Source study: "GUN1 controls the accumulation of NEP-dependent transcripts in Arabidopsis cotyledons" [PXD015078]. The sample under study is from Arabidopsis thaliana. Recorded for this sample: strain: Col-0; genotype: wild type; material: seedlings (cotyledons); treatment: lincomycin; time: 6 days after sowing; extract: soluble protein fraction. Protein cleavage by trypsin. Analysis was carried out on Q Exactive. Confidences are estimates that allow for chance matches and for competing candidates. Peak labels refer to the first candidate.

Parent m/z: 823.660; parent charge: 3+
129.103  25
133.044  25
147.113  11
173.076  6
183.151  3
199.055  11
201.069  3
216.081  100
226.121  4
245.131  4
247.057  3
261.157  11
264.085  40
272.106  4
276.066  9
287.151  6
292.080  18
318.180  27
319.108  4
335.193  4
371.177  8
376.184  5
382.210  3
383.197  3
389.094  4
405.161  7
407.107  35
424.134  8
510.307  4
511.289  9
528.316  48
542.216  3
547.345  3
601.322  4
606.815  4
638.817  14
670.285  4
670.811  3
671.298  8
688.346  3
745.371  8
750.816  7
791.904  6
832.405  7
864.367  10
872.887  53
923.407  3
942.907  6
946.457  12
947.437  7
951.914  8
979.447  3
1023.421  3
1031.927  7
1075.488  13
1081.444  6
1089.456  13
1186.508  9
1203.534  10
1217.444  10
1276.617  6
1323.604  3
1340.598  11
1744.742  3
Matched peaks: 147.113: y1 +K, 261.157: y2 +N, 318.180: y3 +G, 528.316: y5 +PL, 688.346: y6 +C[Carbamidomethyl], 745.371: y7 +G, 832.405: y8 +S, 946.457: y9 +N, 1075.488: y10 +E, 1203.534: y11 +Q, 1340.598: y12 +H, 670.811: y12++, 750.816: y13++ +C[Carbamidomethyl], 1744.742: y15 +PF, 872.887: y15++, 923.407: y16++ +T, 951.914: y17++ +G, 1031.927: y18++ +C[Carbamidomethyl], 1089.456: y19++ +D, 292.080: b2 +C[Carbamidomethyl]M, 407.107: b3 +D, 129.103: y1-H2O, 511.289: y5-NH3, 1186.508: y11-NH3, 864.367: y15-NH3++, 942.907: y17-H2O++, 1023.421: y18-NH3++, 389.094: b3-H2O, 133.044: a1, 264.085: a2, 245.131: internal PF, 276.066: internal DC[Carbamidomethyl], 319.108: internal C[Carbamidomethyl]GT, 371.177: internal C[Carbamidomethyl]PL, 382.210: internal PLGN, 405.161: internal PFC[Carbamidomethyl], 542.216: internal PFC[Carbamidomethyl]H
Best match: C[Carbamidomethyl]MDC[Carbamidomethyl]GTPFC[Carbamidomethyl]HQENSGC[Carbamidomethyl]PLGNK (firm)
Chemical formula: C97H149N31O35S5 | Calculated monoisotopic mass: 2467.9436 Da | Share of listed intensity explained: 67% | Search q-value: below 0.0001